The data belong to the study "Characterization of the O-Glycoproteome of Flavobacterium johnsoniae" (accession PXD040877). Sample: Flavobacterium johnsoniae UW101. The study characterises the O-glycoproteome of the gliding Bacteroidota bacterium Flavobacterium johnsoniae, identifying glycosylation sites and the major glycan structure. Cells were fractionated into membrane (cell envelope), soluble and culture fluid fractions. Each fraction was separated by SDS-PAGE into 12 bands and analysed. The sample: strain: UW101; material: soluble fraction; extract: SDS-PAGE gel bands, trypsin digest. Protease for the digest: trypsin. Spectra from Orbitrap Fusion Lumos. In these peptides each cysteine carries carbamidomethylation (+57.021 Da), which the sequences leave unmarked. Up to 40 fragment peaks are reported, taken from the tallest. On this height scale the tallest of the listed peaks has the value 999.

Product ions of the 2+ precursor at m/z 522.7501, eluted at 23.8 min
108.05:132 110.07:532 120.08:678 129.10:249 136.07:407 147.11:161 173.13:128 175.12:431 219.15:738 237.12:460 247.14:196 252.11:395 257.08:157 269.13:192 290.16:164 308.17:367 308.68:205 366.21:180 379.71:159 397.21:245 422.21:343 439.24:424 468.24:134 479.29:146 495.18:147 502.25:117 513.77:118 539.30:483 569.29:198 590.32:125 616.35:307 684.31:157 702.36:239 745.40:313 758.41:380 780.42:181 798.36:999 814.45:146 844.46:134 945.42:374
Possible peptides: {"VFNDTASYK": "near certain"}
Molecular formula: C47H69N11O16
Calculated monoisotopic mass: 1043.4924 Da
Error: -6.4 ppm
Intensity explained: 39%
Bond coverage: 7 of 8
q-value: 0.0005
Organism: Flavobacterium johnsoniae
Marked peaks:
y1 147.11
y3 397.21
y4 468.24
y5 569.29
y6 684.31
y7 798.36
y8 945.42
b2 247.14
y1-18 129.10
a2 219.15
Imm-F 120.08
Imm-Y 136.07